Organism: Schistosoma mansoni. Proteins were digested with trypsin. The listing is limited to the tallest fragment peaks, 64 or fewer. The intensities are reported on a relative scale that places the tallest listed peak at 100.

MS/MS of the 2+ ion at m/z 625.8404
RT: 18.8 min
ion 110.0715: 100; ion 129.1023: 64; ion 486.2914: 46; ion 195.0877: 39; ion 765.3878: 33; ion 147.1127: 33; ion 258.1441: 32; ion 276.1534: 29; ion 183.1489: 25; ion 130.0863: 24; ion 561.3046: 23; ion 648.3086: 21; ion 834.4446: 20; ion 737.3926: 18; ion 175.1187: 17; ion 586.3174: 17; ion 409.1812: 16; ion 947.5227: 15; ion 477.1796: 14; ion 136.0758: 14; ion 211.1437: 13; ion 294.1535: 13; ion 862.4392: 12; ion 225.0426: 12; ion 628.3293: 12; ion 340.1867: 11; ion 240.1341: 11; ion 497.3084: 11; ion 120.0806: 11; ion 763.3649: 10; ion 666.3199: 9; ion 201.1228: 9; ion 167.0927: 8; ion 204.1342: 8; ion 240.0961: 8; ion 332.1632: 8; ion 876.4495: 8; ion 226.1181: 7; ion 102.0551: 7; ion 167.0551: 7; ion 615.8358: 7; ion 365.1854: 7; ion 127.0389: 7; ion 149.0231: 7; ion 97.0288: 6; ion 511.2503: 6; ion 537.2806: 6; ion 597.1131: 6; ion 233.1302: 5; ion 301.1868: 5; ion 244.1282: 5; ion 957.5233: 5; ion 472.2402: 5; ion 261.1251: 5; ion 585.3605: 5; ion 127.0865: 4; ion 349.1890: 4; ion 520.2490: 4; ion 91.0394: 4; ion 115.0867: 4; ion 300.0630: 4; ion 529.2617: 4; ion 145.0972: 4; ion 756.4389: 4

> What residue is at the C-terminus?
Lysine (K).

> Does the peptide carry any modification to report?
No reportable modification.

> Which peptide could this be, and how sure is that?
HGVDKEVPIEK
Confidence in the match: 99%

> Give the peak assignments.
imm E at 102.0551, imm H at 110.0715, y1-H2O at 129.1023, y1-NH3 at 130.0863, y1 at 147.1127, a2 at 167.0927, int(PI-CO) at 183.1489, b2 at 195.0877, int(PI) at 211.1437, int(DK) at 244.1282, y2-H2O at 258.1441, y2 at 276.1534, b3 at 294.1535, int(PIE) at 340.1867, y6-NH3++ at 349.1890, b4 at 409.1812, int(VDKE) at 472.2402, y4 at 486.2914, b5-NH3 at 520.2490, b5 at 537.2806, y5 at 585.3605, b6-H2O at 648.3086, b6 at 666.3199, a7 at 737.3926, b7 at 765.3878, a8 at 834.4446, b8 at 862.4392, y8 at 957.5233

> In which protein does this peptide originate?
Microtubule-associated protein RP/EB family member 1 (G4VQH7), residues 90 to 100.